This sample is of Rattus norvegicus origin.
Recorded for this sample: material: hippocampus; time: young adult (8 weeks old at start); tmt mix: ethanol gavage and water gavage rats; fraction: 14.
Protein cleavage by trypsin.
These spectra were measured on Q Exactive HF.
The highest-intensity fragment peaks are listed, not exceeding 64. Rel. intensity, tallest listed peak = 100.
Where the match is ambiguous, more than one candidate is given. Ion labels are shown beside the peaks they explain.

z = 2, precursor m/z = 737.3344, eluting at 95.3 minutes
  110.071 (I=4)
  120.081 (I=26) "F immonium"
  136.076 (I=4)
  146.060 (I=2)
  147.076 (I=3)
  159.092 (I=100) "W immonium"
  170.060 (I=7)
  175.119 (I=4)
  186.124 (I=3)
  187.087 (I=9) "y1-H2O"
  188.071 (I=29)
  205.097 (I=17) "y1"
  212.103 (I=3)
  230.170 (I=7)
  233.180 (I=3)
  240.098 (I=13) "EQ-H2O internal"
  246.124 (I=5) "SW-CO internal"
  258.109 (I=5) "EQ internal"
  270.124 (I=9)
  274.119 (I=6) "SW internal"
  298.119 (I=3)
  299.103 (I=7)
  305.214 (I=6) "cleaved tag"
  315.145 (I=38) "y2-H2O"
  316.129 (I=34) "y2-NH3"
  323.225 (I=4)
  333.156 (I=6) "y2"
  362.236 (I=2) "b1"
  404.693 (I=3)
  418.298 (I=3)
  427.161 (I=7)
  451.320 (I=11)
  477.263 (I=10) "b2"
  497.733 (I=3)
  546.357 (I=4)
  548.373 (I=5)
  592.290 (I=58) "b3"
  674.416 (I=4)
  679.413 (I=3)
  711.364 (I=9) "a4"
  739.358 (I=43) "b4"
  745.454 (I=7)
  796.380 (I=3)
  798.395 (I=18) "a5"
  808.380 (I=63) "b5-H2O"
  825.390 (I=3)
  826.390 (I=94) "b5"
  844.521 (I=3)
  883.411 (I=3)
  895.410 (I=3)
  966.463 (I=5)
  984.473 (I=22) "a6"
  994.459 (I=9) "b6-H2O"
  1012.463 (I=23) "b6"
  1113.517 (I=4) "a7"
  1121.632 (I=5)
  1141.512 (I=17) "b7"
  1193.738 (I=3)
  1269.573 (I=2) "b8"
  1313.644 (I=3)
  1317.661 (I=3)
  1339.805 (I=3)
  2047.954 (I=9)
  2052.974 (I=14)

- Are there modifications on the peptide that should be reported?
  Yes: a TMTpro tag on the N-terminus.

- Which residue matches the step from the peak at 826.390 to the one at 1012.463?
  Here the gap is 186.073, a match for tryptophan (W) with its residue mass of 186.079.

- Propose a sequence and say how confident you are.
  [+304.2071]-GDDFSWEQW (confident, 99%)